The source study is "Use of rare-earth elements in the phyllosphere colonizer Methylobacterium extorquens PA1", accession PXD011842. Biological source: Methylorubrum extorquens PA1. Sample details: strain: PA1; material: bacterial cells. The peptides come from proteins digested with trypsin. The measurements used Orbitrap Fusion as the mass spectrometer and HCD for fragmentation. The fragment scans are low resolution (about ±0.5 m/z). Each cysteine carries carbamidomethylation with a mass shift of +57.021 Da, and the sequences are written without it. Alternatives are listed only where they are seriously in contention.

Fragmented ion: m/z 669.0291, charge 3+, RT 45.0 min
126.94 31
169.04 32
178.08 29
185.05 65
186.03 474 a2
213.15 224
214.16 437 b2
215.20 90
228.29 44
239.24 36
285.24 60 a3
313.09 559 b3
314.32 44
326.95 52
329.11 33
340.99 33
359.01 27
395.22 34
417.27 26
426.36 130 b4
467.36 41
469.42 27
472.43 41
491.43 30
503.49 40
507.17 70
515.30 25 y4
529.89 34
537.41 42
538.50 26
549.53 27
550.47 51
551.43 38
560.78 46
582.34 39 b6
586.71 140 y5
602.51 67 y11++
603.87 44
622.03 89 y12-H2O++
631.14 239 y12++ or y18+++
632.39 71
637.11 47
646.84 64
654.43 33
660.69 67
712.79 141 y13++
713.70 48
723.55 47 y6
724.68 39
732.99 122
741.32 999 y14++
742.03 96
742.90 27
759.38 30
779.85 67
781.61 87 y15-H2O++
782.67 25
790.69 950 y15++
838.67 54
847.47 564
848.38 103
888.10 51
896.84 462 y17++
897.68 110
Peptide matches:
#1 NVVIVGYGSQGHAHALNLR (prob. 0.99)
Mods: none
Calculated monoisotopic mass: 2004.0653 Da
Precursor mass error: +0.1 ppm
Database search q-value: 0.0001
Precursor neutral mass: 2004.065 Da
Order not fixed by the main ion series: N1-V2, Y7-G8, S9-A13, L16-R19